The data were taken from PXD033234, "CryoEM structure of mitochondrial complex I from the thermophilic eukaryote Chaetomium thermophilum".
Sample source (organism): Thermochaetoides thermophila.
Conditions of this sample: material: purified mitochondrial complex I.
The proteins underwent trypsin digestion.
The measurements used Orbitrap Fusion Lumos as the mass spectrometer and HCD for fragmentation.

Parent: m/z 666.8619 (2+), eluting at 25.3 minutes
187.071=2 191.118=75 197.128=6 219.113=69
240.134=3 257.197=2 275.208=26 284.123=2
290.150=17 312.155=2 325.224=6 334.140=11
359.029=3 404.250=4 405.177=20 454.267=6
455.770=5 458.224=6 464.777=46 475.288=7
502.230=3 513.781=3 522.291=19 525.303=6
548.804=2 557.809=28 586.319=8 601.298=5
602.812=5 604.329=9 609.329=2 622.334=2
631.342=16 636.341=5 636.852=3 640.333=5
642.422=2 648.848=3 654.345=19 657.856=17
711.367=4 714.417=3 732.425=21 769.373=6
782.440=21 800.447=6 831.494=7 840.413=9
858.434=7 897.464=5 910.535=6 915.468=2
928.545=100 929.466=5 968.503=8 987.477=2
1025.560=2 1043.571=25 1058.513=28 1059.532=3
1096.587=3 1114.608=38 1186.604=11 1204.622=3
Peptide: AFADPVKEAEKK, almost certain, 99%
Calculated monoisotopic mass: 1331.7085 Da; Precursor mass error: +0.5 ppm; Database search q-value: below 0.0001; Protein match: FAD-dependent oxidoreductase 2 FAD-binding domain-containing protein (CTHT_0020680, G0S3E1); Location: 158-169; Order not shown by the fragments: none
Labelled peaks:
ion	m/z
int. AD	187.071
a2	191.118
int. PV	197.128
b2	219.113
y2-H2O	257.197
y2	275.208
int. ADP	284.123
b3	290.150
int. DPV	312.155
int. PVK	325.224
int. FAD	334.140
y3	404.250
b4	405.177
int. PVKE	454.267
y8-H2O 2+	455.770
int. KEAE	458.224
y8 2+	464.777
y4	475.288
b5	502.230
y9-NH3 2+	513.781
y9 2+	522.291
int. PVKEA	525.303
y10-H2O 2+	548.804
y10 2+	557.809
y5-H2O	586.319
b6	601.298
y5	604.329
y11-H2O 2+	622.334
y11 2+	631.342
int. PVKEAE	654.345
parent-H2O 2+	657.856
y6-H2O	714.417
y6	732.425
y7	831.494
b8	858.434
y8-H2O	910.535
y8	928.545
b9	929.466
y9-H2O	1025.560
y9	1043.571
b10	1058.513
y10	1114.608
b11	1186.604